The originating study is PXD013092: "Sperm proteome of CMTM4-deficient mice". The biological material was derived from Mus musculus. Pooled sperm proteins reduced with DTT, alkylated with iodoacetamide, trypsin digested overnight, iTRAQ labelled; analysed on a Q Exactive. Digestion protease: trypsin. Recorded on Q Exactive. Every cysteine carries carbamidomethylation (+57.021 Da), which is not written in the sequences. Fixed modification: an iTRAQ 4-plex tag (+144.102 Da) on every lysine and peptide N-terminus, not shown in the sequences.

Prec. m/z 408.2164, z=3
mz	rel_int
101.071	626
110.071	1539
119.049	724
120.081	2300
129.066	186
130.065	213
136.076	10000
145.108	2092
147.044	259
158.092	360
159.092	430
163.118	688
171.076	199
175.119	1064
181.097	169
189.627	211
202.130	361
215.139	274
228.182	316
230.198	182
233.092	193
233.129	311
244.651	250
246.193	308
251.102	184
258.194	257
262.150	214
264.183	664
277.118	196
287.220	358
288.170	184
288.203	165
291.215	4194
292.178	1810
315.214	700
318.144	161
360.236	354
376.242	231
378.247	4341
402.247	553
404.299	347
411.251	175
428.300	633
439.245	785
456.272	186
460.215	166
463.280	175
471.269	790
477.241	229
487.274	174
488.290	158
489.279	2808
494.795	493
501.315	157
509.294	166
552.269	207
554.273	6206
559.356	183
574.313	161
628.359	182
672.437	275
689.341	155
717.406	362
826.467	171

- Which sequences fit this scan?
  FFDYQSK
Match probability: 0.90

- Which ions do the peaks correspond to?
  y1: 291.215
y2: 378.247
y2 2+: 189.627
b1: 292.178
b2: 439.245
b3: 554.273
y2-H2O: 360.236
y3-H2O: 488.290
y3-NH3: 489.279
y3-H2O 2+: 244.651
a1: 264.183
a2: 411.251
imm. Q: 101.071
imm. F: 120.081
imm. Y: 136.076
intact tag: 145.108

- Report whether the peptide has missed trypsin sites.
  No, none.

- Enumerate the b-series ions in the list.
  b1, b2 and b3.

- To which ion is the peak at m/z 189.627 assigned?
  The peak at m/z 189.627 belongs to y2 2+, i.e. the last 2 residues (SK), charge 2+.

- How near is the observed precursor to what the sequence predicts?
  A theoretical m/z of 408.2164 puts the error at 0.0 ppm.